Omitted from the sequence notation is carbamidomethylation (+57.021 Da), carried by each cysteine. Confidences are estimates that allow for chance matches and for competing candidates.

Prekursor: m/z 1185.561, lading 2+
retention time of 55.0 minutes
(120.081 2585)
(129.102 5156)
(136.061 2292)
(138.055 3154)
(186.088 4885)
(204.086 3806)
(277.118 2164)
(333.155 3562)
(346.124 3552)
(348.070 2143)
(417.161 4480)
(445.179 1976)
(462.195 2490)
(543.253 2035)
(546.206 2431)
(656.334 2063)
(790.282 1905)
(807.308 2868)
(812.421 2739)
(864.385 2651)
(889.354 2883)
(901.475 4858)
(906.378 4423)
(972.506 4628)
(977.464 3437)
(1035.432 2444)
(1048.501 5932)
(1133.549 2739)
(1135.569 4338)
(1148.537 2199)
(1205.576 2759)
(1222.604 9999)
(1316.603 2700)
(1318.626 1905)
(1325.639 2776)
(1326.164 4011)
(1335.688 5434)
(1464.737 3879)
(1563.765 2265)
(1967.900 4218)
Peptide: ANFETDEVELSYAKNGQDLGVA - 0.90
Modified residues: none
Molecular formula: C102H156N26O39
Calculated mass: 2369.1023 Da
Explained intensity: 52%
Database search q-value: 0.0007
Order not shown by the fragments: A1-N2, T5-E7, K14-A22
Interpreted peaks:
(120.081 2585) Imm-F
(129.102 5156) n/a
(136.061 2292) n/a
(138.055 3154) n/a
(186.088 4885) b2
(204.086 3806) n/a
(277.118 2164) internal FE
(333.155 3562) b3
(346.124 3552) internal ETD
(348.070 2143) n/a
(417.161 4480) n/a
(445.179 1976) b4-NH3
(462.195 2490) b4
(543.253 2035) n/a
(546.206 2431) n/a
(656.334 2063) n/a
(790.282 1905) b7-NH3
(807.308 2868) b7
(812.421 2739) n/a
(864.385 2651) n/a
(889.354 2883) b8-NH3
(901.475 4858) y9
(906.378 4423) b8
(972.506 4628) y10
(977.464 3437) n/a
(1035.432 2444) b9
(1048.501 5932) n/a
(1133.549 2739) n/a
(1135.569 4338) y11
(1148.537 2199) n/a
(1205.576 2759) y12-NH3
(1222.604 9999) y12
(1316.603 2700) n/a
(1318.626 1905) n/a
(1325.639 2776) n/a
(1326.164 4011) n/a
(1335.688 5434) y13
(1464.737 3879) y14
(1563.765 2265) n/a
(1967.900 4218) n/a

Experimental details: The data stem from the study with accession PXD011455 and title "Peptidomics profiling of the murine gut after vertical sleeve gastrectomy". The analysed material came from Mus musculus. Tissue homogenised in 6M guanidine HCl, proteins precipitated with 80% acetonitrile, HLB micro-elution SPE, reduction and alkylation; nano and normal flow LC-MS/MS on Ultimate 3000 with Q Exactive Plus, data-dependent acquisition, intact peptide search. Conditions of this sample: extract: 80% acetonitrile supernatant, HLB solid phase extraction, reduced and alkylated peptides. A protease was not used on the sample before the peptides were measured.